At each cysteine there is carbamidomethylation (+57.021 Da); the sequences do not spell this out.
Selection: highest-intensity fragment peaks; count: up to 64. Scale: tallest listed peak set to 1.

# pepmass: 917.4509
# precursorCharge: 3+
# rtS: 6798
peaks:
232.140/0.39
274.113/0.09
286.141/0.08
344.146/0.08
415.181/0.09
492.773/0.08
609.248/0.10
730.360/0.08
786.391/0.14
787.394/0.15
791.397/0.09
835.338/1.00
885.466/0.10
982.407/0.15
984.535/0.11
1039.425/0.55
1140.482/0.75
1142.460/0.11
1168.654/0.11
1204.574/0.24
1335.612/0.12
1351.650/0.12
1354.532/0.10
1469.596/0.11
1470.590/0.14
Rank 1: VALDKAGIDTIAIDDVTGFPEMMDGR, 90%
PTMs: none
Calculated mass: 2749.3303 Da
Protein match: Bifunctional purine biosynthesis protein PurH (purH, Q8DWK8)
Neutral mass: 2749.331 Da
Stretches of unproven order: V1-T10, I11-A12, D14-V16, P20-E21, M22-D24, G25-R26
Fragment matches:
mz,ion
232.14,y2
609.25,y5
835.34,y7
982.41,y8
1039.43,y9
1140.48,y10
1469.60,y13
984.54,b10
492.77,b10 2+
1168.65,b12
286.14,internal GID
344.15,internal IDD
415.18,internal AIDD
1470.59,y13 isotope

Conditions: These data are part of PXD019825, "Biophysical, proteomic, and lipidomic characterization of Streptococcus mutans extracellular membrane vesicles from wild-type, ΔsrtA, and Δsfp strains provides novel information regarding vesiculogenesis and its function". In terms of species, the sample is from Streptococcus mutans serotype C. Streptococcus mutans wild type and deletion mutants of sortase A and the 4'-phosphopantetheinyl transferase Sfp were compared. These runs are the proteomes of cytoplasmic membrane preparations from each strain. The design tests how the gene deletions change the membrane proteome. Sample details: material: cytoplasmic membrane; medium: Terleckyj defined medium; genotype: sfp deletion. The protein sample was treated with trypsin for digestion. Run on Q Exactive HF.